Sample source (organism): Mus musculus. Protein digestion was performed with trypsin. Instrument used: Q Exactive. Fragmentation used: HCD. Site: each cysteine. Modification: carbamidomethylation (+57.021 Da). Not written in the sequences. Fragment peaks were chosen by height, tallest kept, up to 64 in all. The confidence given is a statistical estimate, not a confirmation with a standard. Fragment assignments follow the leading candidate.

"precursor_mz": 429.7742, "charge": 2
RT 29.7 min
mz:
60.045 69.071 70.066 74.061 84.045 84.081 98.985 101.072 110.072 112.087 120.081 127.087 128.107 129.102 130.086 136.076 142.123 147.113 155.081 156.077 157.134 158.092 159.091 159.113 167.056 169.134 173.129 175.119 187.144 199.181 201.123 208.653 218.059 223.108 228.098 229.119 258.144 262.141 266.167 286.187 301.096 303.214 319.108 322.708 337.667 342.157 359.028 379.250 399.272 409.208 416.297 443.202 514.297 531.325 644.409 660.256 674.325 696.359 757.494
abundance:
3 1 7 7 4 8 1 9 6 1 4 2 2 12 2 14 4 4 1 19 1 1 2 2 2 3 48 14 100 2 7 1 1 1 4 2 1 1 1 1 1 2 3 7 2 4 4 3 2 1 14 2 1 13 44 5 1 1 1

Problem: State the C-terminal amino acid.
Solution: The residue is arginine (R).

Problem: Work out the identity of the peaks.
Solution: 74.061 [a1] | 84.081 [Imm-K-NH3] | 112.087 [Imm-R-NH3] | 158.092 [y1-NH3] | 175.119 [y1] | 187.144 [a2] | 201.123 [int. LD-CO] | 229.119 [int. LD] | 266.167 [y4++] | 286.187 [y2-NH3] | 303.214 [y2] | 322.708 [y5++] | 379.250 [y6++] | 399.272 [y3-NH3] | 416.297 [y3] | 514.297 [y4-NH3] | 531.325 [y4] | 644.409 [y5] | 757.494 [y6]

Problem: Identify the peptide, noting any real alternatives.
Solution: TILDLKR [high, 99%]

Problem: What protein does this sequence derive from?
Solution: LINE-1 retrotransposable element ORF1 protein (O08905), residues 120 to 126 (shared; other genes: 8).

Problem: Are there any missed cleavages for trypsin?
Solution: 1, after K6.